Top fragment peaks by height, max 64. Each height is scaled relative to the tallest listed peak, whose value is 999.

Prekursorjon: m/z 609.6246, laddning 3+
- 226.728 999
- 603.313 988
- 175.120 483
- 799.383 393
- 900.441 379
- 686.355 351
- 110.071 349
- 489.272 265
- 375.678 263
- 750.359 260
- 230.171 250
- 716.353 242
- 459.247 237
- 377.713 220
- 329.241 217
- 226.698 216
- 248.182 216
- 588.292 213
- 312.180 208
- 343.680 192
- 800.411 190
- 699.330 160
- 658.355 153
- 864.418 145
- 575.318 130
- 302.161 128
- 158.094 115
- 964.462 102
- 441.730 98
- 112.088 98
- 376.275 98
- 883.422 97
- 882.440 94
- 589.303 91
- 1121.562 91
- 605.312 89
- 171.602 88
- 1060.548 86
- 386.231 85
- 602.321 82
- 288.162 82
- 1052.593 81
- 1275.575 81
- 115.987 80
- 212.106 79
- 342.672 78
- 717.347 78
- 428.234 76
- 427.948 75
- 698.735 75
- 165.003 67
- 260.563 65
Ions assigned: immonium H 110.07 | immonium R-NH3 112.09 | y1-NH3 158.09 | y1 175.12 | tag ion 230.17 | y2 312.18 | b1 329.24 | y3 459.25 | b2 489.27 | a3 575.32 | y4 588.29 | y4+i 589.30 | b3 603.31 | b4-CH4SO 686.36 | y5-NH3 699.33 | y5 716.35 | y5+i 717.35 | b4 750.36 | y6-CH4SO 799.38 | y7-CH4SO 900.44
Candidate peptides:
- [TMT6plex]-VC[Carbamidomethyl]NM[Oxidation]LTM[Oxidation]QEFHR, probability 90%
Molecular formula: C73[13C]4H124N21[15N]O23S3; Measured neutral mass: 1825.852 Da; Order not shown by the fragments: L5-M7

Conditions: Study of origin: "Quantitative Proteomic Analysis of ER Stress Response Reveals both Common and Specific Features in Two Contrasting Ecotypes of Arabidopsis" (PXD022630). In terms of species, the sample is from Arabidopsis thaliana. Sample conditions: material: whole seedlings. Protein digestion was performed with trypsin. Mass spectrometer Q Exactive, fragmentation HCD.